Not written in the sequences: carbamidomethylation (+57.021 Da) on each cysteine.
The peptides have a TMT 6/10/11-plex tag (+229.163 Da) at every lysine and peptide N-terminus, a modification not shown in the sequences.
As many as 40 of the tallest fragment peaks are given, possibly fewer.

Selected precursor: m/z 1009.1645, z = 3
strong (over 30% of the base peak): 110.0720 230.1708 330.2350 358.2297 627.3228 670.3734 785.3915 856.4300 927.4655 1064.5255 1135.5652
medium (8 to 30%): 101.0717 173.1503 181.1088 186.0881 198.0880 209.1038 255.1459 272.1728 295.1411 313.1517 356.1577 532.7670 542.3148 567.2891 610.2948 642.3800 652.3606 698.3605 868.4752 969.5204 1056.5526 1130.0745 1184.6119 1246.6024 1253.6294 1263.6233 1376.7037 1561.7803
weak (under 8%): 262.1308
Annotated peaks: y2 (272.17), y6 (627.32), y7 (698.36), y8 (785.39), y9 (856.43), y10 (927.47), y11 (1064.53), y11^2+ (532.77), y12 (1135.57), y13 (1263.62), y14 (1376.70), y16 (1561.78), b1 (358.23), b3 (542.31), b4 (670.37), b6 (868.48), b7 (969.52), b8 (1056.55), b9 (1184.61), y2-17 (255.15), y6-17 (610.29), y13-17 (1246.60), b4-18 (652.36), b10-98 (1253.63), a1 (330.24), a4 (642.38), int. AH-28 (181.11), int. GQ (186.09), int. AH (209.10), int. PSQ-18 (295.14), int. PSQ (313.15), int. PGSN (356.16), immonium Q (101.07), immonium H (110.07), whole tag (230.17)
Candidate: QPSQPTTSQS[Phospho]LGQLQAHAASAPGSNPR [98%]
Chemical formula: C120[13C]4H203N39[15N]O46P
Matched intensity: 96%
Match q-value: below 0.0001
Stretches of unproven order: P2-S3, P5-T6, S10-L11, G12-Q13, P22-N25, P26-R27

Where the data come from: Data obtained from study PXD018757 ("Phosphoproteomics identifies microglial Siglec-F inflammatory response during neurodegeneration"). Species: Mus musculus. The proteins were cleaved with trypsin. Fragmented by HCD.